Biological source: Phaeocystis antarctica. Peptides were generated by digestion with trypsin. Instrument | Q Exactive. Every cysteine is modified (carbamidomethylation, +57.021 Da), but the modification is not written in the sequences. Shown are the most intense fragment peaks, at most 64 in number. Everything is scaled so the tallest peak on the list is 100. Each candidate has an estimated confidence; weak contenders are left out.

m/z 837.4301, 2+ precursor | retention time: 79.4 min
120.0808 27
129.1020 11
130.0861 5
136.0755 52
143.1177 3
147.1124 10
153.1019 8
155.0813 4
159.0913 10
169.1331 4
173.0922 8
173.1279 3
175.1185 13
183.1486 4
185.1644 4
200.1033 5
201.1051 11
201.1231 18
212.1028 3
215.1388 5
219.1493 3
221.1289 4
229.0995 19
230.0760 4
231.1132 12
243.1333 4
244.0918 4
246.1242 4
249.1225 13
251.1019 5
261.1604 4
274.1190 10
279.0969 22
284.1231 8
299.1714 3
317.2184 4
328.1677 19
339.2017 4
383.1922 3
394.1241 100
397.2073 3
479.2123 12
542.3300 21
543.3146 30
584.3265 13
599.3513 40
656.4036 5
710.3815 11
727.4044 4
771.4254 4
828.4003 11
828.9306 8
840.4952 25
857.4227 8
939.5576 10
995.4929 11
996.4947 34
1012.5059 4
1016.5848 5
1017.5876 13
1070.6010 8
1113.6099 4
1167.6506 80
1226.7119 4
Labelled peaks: y1 +K 147.1124; y3 +GL 317.2184; y6 +PGA 542.3300; y7 +G 599.3513; y8 +Q 727.4044; y9 +L 840.4952; y10 +V 939.5576; y11 +M 1070.6010; y12 +P 1167.6506; y12(2+) 584.3265; b2 +YD 279.0969; b3 +D 394.1241; y1-H2O 129.1020; y1-NH3 130.0861; y8-NH3 710.3815; a2 251.1019; int(GP) 155.0813; int(PM-CO) 201.1051; int(GPG) 212.1028; int(PM) 229.0995; int(LQG) 299.1714; int(PMV) 328.1677; imm. Y 136.0755
Top candidate: YDDIPMVLQGPGAGLK
Reliability: 99%
Modified residues: none | Elemental formula: C75H120N18O23S | Calculated monoisotopic mass: 1672.8494 Da | Bonds covered: 11 of 15 | From protein: ACT domain-containing protein (PANT1444_LOCUS19853, A0A7S0I2V6) | Position in protein: 872-887 | Neutral mass: 1672.846 Da